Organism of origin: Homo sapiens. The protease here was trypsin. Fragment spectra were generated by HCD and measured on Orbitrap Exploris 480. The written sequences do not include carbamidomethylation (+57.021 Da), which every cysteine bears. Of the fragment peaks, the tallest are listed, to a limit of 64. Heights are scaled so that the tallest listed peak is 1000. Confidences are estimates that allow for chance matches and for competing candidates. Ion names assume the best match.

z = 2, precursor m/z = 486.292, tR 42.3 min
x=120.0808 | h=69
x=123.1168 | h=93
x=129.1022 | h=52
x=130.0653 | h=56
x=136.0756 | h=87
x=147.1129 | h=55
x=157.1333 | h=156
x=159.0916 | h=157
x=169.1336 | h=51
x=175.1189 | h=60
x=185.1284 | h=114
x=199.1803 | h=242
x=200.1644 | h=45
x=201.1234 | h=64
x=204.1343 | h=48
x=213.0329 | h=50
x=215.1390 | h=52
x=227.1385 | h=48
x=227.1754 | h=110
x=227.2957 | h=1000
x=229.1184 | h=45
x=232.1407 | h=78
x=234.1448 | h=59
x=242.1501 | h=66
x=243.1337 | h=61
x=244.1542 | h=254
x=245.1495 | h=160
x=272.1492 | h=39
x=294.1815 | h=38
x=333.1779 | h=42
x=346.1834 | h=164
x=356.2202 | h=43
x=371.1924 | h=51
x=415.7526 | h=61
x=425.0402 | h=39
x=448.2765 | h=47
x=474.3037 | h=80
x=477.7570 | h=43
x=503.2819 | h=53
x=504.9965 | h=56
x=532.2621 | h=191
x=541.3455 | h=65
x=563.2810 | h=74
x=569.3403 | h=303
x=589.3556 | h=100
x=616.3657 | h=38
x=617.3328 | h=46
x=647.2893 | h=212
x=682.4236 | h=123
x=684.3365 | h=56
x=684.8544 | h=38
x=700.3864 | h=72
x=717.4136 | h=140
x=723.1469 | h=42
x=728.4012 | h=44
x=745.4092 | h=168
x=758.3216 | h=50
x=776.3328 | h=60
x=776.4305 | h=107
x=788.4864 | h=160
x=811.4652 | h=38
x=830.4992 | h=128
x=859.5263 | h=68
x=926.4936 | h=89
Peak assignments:
147.1129 y1 +K
204.1343 y2 +G
333.1779 y3 +E
503.2819 y5 +GL
616.3657 y6 +I
745.4092 y7 +E
227.1754 b2 +LI
356.2202 b3 +E
129.1022 y1-H2O
199.1803 a2
Sequence: LIEIGLEGK
Confidence in the match: 0.85
Mods: none
Monoisotopic mass: 970.5699 Da
Explained intensity: 13%
Bond coverage: 6 of 8
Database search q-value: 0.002
Protein: Apolipoprotein B-100 (APOB, P04114)
Taxon: Homo sapiens
Observed mass: 970.569 Da